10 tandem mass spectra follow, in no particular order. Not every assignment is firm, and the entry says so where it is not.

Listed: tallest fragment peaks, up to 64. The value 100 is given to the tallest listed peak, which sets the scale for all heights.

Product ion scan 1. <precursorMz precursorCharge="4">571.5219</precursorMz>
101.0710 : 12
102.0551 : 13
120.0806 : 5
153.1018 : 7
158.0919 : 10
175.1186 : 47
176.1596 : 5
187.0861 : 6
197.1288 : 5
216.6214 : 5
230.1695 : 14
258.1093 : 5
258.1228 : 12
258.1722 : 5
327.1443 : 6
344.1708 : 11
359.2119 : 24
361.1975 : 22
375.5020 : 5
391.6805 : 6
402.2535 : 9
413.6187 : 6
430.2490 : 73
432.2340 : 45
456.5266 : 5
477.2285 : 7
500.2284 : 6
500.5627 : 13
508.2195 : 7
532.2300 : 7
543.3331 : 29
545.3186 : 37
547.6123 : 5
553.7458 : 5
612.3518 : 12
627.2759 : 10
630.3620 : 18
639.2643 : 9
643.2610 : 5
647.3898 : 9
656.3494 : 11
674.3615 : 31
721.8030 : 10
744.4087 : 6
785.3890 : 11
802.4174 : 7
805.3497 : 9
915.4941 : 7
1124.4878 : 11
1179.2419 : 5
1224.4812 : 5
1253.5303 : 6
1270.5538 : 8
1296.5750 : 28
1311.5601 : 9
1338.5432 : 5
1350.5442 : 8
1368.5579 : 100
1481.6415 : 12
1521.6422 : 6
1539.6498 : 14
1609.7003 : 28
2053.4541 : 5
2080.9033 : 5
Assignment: [TMT6plex]-EAISNPMNEDLQEIAWR with a calcium ion in place of two protons (+37.947 Da); the site is not settled [0.90]
Measured neutral mass: 2282.058 Da
Annotation: 101.0710 is imm(Q), 102.0551 is imm(E), 158.0919 is y1-NH3, 175.1186 is y1, 216.6214 is y3 2+, 230.1695 is whole tag, 258.1093 is QE internal, 258.1228 is AW internal, 344.1708 is y2-NH3, 359.2119 is b1, 361.1975 is y2, 402.2535 is a2, 430.2490 is b2, 432.2340 is y3, 543.3331 is b3, 545.3186 is y4, 612.3518 is b4-H2O, 630.3620 is b4, 656.3494 is y5-H2O, 674.3615 is y5, 721.8030 is y11 2+, 744.4087 is b5, 785.3890 is y6-NH3, 802.4174 is y6, 915.4941 is y7, 1253.5303 is b9, 1311.5601 is y10, 1350.5442 is b10-H2O, 1368.5579 is b10, 1481.6415 is b11, 1521.6422 is y12-H2O, 1539.6498 is y12, 1609.7003 is b12

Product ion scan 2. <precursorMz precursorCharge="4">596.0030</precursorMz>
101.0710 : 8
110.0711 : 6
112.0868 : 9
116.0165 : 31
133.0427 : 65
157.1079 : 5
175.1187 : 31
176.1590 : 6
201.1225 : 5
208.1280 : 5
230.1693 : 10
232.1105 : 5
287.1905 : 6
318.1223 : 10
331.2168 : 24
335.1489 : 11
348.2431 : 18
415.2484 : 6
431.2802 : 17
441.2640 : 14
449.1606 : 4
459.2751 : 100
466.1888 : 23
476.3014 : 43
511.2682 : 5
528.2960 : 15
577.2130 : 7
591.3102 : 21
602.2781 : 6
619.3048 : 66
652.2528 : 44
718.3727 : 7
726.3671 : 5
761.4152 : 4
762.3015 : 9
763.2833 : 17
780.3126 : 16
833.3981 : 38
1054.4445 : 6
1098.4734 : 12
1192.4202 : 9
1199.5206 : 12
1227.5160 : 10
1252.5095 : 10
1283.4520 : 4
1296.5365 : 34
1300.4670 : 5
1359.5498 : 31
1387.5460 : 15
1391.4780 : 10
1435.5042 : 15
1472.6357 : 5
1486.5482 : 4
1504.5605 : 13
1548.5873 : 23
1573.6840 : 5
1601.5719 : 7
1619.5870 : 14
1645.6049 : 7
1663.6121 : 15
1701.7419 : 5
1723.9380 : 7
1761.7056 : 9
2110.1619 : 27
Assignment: [TMT6plex]-TQC[Carbamidomethyl]VDINEC[Carbamidomethyl]LTQGEMC[Carbamidomethyl]R + a calcium ion in place of two protons (+37.947 Da) (site open) [0.90]
Measured neutral mass: 2379.983 Da
Annotation: 101.0710 is imm(Q), 112.0868 is imm(R-NH3), 133.0427 is imm(C(cam)), 157.1079 is y1-H2O, 175.1187 is y1, 230.1693 is whole tag, 318.1223 is y2-NH3, 331.2168 is b1, 335.1489 is y2, 431.2802 is a2, 441.2640 is b2-H2O, 449.1606 is y3-NH3, 459.2751 is b2, 466.1888 is y3, 591.3102 is a3, 602.2781 is b3-NH3, 619.3048 is b3, 652.2528 is y5, 718.3727 is b4, 762.3015 is y6-H2O, 763.2833 is y6-NH3, 780.3126 is y6, 833.3981 is b5, 1199.5206 is a8, 1227.5160 is b8, 1359.5498 is a9, 1387.5460 is b9, 1435.5042 is y11, 1548.5873 is y12, 1645.6049 is y13-H2O, 1663.6121 is y13

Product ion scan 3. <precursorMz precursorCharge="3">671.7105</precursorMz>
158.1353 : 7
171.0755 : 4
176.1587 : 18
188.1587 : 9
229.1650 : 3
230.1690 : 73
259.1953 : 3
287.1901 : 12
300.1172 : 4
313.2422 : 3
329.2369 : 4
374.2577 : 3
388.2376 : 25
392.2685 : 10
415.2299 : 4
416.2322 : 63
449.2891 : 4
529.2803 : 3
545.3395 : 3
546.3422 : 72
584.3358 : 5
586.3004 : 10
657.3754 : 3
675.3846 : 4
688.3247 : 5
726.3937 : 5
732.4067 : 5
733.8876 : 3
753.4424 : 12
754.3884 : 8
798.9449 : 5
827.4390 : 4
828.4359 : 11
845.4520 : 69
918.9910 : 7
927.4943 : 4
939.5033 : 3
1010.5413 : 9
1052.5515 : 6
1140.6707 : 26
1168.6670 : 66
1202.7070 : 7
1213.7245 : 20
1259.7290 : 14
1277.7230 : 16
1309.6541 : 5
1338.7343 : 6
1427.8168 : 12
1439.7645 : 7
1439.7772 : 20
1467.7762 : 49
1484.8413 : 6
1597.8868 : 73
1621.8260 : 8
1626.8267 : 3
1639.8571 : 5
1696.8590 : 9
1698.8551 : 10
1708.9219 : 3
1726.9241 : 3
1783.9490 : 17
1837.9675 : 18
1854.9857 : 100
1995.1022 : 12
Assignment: [TMT6plex]-GEP[Oxidation]GPAGK[TMT6plex]P[Oxidation]GEP[Oxidation]GK[TMT6plex] [0.75]; none of these [0.25]
Measured neutral mass: 2012.110 Da
Annotation: 171.0755 is P[Oxidation]G internal, 230.1690 is whole tag, 259.1953 is a1, 287.1901 is b1, 300.1172 is EP[Oxidation]G internal, 388.2376 is a2, 416.2322 is b2, 529.2803 is b3, 546.3422 is y3, 586.3004 is b4, 657.3754 is y4-H2O, 675.3846 is y4, 726.3937 is a6, 732.4067 is y5, 753.4424 is P[Oxidation]GPAGK[TMT6plex] internal, 754.3884 is b6, 827.4390 is y6-H2O, 845.4520 is y6, 1140.6707 is a8, 1168.6670 is b8, 1202.7070 is y7, 1259.7290 is y8, 1338.7343 is b10, 1427.8168 is y10, 1439.7772 is a11, 1467.7762 is b11, 1484.8413 is y11, 1597.8868 is y12, 1708.9219 is y13-H2O, 1726.9241 is y13

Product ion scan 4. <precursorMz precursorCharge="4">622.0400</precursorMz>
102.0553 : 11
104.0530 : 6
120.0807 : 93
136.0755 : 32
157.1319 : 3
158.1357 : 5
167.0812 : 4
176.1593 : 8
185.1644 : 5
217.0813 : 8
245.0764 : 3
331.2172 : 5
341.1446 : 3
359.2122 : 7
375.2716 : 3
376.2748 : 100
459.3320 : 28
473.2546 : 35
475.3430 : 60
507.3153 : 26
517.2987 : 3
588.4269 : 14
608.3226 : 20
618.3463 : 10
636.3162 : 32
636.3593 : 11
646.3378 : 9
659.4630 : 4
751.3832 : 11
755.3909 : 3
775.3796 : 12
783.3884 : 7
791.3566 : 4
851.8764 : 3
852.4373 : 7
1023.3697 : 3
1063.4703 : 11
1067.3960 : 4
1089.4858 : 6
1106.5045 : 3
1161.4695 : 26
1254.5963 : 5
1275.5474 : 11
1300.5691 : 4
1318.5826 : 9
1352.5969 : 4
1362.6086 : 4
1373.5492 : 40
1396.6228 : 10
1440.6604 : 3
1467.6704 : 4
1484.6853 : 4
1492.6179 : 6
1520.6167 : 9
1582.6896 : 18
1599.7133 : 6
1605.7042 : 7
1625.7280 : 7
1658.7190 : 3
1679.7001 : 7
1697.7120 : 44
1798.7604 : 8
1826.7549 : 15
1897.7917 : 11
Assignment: [TMT6plex]-ENYFPQDPDFITDEMK[TMT6plex], carrying a calcium ion in place of two protons (+37.947 Da) at an undetermined site [0.90]
Measured neutral mass: 2484.131 Da
Annotation: 102.0553 is imm(E), 104.0530 is imm(M), 120.0807 is imm(F), 136.0755 is imm(Y), 217.0813 is TD internal, 245.0764 is DE internal, 331.2172 is a1, 359.2122 is b1, 376.2748 is y1, 473.2546 is b2, 507.3153 is y2, 608.3226 is a3, 618.3463 is y3-H2O, 636.3162 is b3, 636.3593 is y3, 751.3832 is y4, 755.3909 is a4, 783.3884 is b4, 851.8764 is y12 2+, 852.4373 is y5, 1161.4695 is b7, 1373.5492 is b9, 1492.6179 is a10, 1520.6167 is b10, 1605.7042 is y11

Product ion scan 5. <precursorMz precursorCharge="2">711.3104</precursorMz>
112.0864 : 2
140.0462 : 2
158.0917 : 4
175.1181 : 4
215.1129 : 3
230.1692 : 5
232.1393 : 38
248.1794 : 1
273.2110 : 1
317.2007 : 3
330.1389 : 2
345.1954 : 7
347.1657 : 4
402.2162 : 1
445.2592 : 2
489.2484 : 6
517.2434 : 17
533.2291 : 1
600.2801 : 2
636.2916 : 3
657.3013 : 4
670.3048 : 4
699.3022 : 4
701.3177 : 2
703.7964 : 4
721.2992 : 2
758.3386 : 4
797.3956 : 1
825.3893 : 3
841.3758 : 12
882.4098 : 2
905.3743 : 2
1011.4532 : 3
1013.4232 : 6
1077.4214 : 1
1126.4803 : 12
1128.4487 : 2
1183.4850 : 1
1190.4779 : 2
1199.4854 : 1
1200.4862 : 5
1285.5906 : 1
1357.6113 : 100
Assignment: [TMT6plex]-DGDM[Oxidation]GPAGEDGR [0.99]
Molecular formula: C52[13C]4H89N16[15N]O24S; Bonds covered: 9 of 11; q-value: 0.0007; Measured neutral mass: 1420.606 Da
Annotation: 112.0864 is imm(R-NH3), 158.0917 is y1-NH3, 175.1181 is y1, 215.1129 is y2-NH3, 230.1692 is whole tag, 232.1393 is y2, 317.2007 is a1, 330.1389 is y3-NH3, 345.1954 is b1, 347.1657 is y3, 402.2162 is b2, 489.2484 is a3, 517.2434 is b3, 533.2291 is y5, 600.2801 is b4-CH4SO, 657.3013 is b5-CH4SO, 701.3177 is y7, 721.2992 is b5, 758.3386 is y8, 825.3893 is b7-CH4SO, 841.3758 is y9-CH4SO, 882.4098 is b8-CH4SO, 905.3743 is y9, 1011.4532 is b9-CH4SO, 1013.4232 is y11-CH4SO, 1077.4214 is y11, 1126.4803 is b10-CH4SO, 1190.4779 is b10

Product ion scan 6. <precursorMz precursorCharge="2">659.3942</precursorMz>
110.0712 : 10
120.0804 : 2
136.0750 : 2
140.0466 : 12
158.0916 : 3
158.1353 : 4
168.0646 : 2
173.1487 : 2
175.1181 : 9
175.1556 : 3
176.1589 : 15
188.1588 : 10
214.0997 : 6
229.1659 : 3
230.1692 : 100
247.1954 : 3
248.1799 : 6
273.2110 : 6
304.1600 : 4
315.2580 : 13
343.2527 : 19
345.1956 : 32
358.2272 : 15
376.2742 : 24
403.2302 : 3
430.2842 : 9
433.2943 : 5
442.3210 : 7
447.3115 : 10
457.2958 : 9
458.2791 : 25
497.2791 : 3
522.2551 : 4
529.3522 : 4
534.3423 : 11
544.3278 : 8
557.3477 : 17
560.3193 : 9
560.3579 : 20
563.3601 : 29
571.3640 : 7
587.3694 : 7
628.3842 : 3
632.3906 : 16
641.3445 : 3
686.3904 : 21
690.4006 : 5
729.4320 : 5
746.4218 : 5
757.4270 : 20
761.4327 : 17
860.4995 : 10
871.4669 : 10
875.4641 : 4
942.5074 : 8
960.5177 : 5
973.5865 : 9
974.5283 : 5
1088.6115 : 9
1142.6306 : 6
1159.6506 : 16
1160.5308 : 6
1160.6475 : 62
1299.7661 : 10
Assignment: [TMT6plex]-IVEGEPSK[TMT6plex] selected as M+1 [0.90]
Molecular formula: C53[13C]8H103N11[15N]2O18; Bonds covered: 6 of 7; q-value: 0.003; Measured neutral mass: 1316.774 Da (M+1 peak)
Annotation: 230.1692 is whole tag, 315.2580 is a1, 343.2527 is b1, 376.2742 is y1, 442.3210 is b2, 560.3579 is y3, 571.3640 is b3, 628.3842 is b4, 729.4320 is a5, 746.4218 is y5, 757.4270 is b5, 875.4641 is y6, 974.5283 is y7

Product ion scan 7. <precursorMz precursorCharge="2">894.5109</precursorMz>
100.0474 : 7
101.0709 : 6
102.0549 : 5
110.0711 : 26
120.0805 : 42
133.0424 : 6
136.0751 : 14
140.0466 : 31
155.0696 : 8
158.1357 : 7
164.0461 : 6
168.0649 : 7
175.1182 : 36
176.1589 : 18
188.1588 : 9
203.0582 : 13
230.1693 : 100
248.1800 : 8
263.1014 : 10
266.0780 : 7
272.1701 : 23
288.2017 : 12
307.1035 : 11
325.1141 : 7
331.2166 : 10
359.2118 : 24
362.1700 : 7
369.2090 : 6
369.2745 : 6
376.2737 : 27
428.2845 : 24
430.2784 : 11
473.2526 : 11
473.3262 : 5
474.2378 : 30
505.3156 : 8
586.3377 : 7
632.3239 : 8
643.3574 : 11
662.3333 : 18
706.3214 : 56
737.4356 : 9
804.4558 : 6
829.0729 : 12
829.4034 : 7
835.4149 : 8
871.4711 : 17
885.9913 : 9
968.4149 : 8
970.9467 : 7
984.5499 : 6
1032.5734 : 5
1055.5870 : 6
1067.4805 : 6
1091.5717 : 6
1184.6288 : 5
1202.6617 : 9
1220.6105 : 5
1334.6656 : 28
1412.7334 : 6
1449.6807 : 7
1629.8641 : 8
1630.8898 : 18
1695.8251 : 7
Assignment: [TMT6plex]-ENLGIDLAEVEK[TMT6plex] [0.99]
Molecular formula: C73[13C]8H136N16[15N]2O26; Bonds covered: 11 of 11; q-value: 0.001; Measured neutral mass: 1787.007 Da
Annotation: 102.0549 is imm(E), 230.1693 is whole tag, 331.2166 is a1, 359.2118 is b1, 376.2737 is y1, 473.2526 is b2, 505.3156 is y2, 586.3377 is b3, 643.3574 is b4, 804.4558 is y5, 871.4711 is b6, 885.9913 is prec-NH3 2+, 984.5499 is b7, 1032.5734 is y7, 1055.5870 is b8, 1184.6288 is b9, 1412.7334 is b11

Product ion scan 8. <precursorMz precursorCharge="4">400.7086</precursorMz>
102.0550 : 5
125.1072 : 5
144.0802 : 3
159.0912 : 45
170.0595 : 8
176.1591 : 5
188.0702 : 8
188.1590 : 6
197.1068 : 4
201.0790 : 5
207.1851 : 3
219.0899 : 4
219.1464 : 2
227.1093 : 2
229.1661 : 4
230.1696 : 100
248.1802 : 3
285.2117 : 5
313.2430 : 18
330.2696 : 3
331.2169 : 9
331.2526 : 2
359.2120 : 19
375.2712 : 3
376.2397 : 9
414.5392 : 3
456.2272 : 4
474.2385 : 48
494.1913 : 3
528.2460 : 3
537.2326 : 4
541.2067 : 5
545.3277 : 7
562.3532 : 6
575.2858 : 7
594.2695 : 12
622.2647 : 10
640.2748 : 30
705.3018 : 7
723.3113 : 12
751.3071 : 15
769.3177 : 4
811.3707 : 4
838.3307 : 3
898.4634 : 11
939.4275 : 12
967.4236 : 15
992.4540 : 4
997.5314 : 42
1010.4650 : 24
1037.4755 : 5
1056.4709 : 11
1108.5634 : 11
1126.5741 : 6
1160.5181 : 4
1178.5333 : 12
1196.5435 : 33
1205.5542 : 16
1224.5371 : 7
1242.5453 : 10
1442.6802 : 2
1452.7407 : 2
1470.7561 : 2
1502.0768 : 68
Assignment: no confident match
Measured neutral mass: 1598.805 Da

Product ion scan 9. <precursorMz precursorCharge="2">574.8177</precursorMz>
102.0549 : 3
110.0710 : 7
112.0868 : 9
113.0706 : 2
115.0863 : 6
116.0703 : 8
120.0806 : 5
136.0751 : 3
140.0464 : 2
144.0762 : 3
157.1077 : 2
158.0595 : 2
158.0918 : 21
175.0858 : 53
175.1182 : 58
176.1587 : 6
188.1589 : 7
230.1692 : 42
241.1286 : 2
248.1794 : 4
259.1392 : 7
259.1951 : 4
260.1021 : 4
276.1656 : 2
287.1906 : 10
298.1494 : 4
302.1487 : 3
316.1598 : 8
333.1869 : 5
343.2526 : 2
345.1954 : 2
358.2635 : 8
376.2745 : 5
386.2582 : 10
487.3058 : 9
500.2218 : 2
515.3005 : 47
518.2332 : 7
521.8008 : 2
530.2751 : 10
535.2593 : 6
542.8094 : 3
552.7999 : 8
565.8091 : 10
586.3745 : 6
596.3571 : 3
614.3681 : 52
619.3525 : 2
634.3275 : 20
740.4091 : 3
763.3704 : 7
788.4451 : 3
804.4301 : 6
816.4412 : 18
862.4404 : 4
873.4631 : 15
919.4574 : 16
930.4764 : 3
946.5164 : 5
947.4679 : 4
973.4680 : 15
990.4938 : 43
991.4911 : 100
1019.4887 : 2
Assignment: [TMT6plex]-GVEVW[Oxidation]GTR [0.90]
Molecular formula: C48[13C]4H82N13[15N]O15; Bonds covered: 7 of 7; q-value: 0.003; Measured neutral mass: 1147.621 Da
Annotation: 102.0549 is imm(E), 112.0868 is imm(R-NH3), 157.1077 is y1-H2O, 158.0918 is y1-NH3, 175.1182 is y1, 230.1692 is whole tag, 259.1392 is y2-NH3, 259.1951 is a1, 260.1021 is W[Oxidation]G internal, 276.1656 is y2, 287.1906 is b1, 302.1487 is VW[Oxidation] internal, 316.1598 is y3-NH3, 333.1869 is y3, 358.2635 is a2, 386.2582 is b2, 487.3058 is a3, 515.3005 is b3, 518.2332 is y4-NH3, 535.2593 is y4, 565.8091 is prec-H2O 2+, 586.3745 is a4, 596.3571 is b4-H2O, 614.3681 is b4, 634.3275 is y5, 763.3704 is y6, 788.4451 is a5, 816.4412 is b5, 862.4404 is y7, 873.4631 is b6

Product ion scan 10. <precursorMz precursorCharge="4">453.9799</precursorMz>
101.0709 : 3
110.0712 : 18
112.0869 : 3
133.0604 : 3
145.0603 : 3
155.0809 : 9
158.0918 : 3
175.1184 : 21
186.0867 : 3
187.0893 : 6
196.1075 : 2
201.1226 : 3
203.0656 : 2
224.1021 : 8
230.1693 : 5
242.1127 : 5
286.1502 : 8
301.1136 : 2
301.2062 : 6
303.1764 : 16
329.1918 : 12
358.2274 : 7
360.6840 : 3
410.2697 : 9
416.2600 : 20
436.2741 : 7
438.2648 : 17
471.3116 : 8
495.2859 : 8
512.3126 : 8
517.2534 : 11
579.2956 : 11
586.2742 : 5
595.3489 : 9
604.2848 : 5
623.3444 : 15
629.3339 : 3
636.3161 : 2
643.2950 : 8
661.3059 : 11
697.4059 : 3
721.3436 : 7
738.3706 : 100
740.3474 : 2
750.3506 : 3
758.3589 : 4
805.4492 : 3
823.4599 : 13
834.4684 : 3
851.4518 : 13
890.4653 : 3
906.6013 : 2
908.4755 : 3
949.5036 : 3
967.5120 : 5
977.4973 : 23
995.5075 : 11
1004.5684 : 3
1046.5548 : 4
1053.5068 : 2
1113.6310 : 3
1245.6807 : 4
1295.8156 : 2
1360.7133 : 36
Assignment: [TMT6plex]-AHGQDLGSPGSC[Carbamidomethyl]IQR selected as M+1 [0.99]
Molecular formula: C71[13C]4H123N24[15N]O25S; Bonds covered: 11 of 14; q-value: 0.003; Measured neutral mass: 1811.890 Da (M+1 peak)
Annotation: 101.0709 is imm(Q), 110.0712 is imm(H), 112.0869 is imm(R-NH3), 145.0603 is GS internal, 155.0809 is PG internal, 158.0918 is y1-NH3, 175.1184 is y1, 186.0867 is GQ internal, 224.1021 is GSP-H2O internal, 230.1693 is whole tag, 242.1127 is GSP internal, 286.1502 is y2-NH3, 301.1136 is GQD internal, 301.2062 is b1, 303.1764 is y2, 360.6840 is b5-H2O 2+, 410.2697 is a2, 416.2600 is y3, 438.2648 is b2, 495.2859 is b3, 586.2742 is y11-H2O 2+, 595.3489 is a4, 623.3444 is b4, 721.3436 is b5-NH3, 738.3706 is b5, 823.4599 is a6, 851.4518 is b6, 890.4653 is b7-H2O, 908.4755 is b7, 967.5120 is a8, 977.4973 is b8-H2O, 995.5075 is b8

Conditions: The sample originates from Nematostella vectensis. Enzyme used for proteolysis: trypsin. What were the spectra measured on? Q Exactive.